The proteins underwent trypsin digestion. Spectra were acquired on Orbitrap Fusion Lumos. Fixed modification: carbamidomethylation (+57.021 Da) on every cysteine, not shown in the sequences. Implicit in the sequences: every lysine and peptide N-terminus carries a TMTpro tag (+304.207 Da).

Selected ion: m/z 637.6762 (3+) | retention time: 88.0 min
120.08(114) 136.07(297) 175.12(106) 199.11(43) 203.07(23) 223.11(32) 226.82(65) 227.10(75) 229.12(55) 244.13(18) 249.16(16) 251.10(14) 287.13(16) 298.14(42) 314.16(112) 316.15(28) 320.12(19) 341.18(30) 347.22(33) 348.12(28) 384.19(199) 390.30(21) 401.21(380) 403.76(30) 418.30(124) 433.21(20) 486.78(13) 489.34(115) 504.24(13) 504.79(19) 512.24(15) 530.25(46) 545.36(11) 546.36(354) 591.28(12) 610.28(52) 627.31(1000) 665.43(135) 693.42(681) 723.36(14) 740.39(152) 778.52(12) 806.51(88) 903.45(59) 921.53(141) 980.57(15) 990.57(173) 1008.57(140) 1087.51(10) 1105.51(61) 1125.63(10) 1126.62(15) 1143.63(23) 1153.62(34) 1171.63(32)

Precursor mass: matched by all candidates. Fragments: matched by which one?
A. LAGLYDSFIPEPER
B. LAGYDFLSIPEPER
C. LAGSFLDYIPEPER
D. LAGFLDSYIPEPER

LAGFLDSYIPEPER, labeled D. Matched b and y ions stand at 10 for A, 10 for B, 12 for C and 16 for D.

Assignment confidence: high, 99%
Identified fragments: {"F immonium": 120.08, "Y immonium": 136.07, "y_1": 175.12, "PE-CO internal": 199.11, "DS internal": 203.07, "SY-CO internal": 223.11, "PE internal": 227.10, "LD internal": 229.12, "SY internal": 251.10, "y_2-NH3": 287.13, "LDS-H2O internal": 298.14, "y_5^2": 314.16, "LDS internal": 316.15, "y_3-NH3": 384.19, "a_1": 390.30, "y_3": 401.21, "b_1": 418.30, "GFLD internal": 433.21, "b_2": 489.34, "y_4-H2O": 512.24, "y_4": 530.25, "b_3": 546.36, "y_5-NH3": 610.28, "y_5": 627.31, "a_4": 665.43, "b_4": 693.42, "y_6-NH3": 723.36, "y_6": 740.39, "a_5": 778.52, "b_5": 806.51, "y_7": 903.45, "b_6": 921.53, "a_7": 980.57, "b_7": 1008.57, "y_9-H2O": 1087.51, "y_9": 1105.51, "a_8": 1143.63, "b_8-H2O": 1153.62, "b_8": 1171.63}